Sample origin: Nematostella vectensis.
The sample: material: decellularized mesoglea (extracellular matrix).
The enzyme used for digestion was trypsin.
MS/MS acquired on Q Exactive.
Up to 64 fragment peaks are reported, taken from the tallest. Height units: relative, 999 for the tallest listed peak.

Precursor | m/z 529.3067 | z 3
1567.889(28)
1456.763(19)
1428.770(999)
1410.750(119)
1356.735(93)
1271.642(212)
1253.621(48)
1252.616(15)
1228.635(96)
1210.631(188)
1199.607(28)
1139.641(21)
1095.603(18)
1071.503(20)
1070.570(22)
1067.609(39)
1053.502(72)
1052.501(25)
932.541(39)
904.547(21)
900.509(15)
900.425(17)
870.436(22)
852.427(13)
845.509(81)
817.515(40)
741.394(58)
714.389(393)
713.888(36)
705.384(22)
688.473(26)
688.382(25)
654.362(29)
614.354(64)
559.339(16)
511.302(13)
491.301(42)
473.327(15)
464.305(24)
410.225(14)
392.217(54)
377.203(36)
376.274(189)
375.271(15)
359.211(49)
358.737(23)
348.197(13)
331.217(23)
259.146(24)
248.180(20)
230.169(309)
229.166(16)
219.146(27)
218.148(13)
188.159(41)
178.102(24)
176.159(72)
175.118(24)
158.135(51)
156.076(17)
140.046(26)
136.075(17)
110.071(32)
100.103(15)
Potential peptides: {"(tmt)-EK(tmt)ESYDK(tmt)": "99%"}
Calculated monoisotopic mass: 1584.8968 Da | Observed mass: 1584.898 Da | Order not fixed by the main ion series: none
Explained peaks:
1567.889(28) "none"
1456.763(19) "none"
1428.770(999) "none"
1410.750(119) "none"
1356.735(93) "none"
1271.642(212) "none"
1253.621(48) "none"
1252.616(15) "none"
1228.635(96) "none"
1210.631(188) "b6"
1199.607(28) "none"
1139.641(21) "none"
1095.603(18) "b5"
1071.503(20) "none"
1070.570(22) "none"
1067.609(39) "a5"
1053.502(72) "none"
1052.501(25) "none"
932.541(39) "b4"
904.547(21) "a4"
900.509(15) "none"
900.425(17) "none"
870.436(22) "y5"
852.427(13) "y5-H2O"
845.509(81) "b3"
817.515(40) "a3"
741.394(58) "y4"
714.389(393) "none"
713.888(36) "none"
705.384(22) "none"
688.473(26) "a2"
688.382(25) "none"
654.362(29) "y3"
614.354(64) "y6++"
559.339(16) "none"
511.302(13) "none"
491.301(42) "y2"
473.327(15) "none"
464.305(24) "none"
410.225(14) "none"
392.217(54) "none"
377.203(36) "none"
376.274(189) "y1"
375.271(15) "none"
359.211(49) "b1"
358.737(23) "b2++"
348.197(13) "none"
331.217(23) "a1"
259.146(24) "none"
248.180(20) "none"
230.169(309) "cleaved tag"
229.166(16) "none"
219.146(27) "none"
218.148(13) "none"
188.159(41) "none"
178.102(24) "none"
176.159(72) "none"
175.118(24) "none"
158.135(51) "none"
156.076(17) "none"
140.046(26) "none"
136.075(17) "immonium Y"
110.071(32) "none"
100.103(15) "none"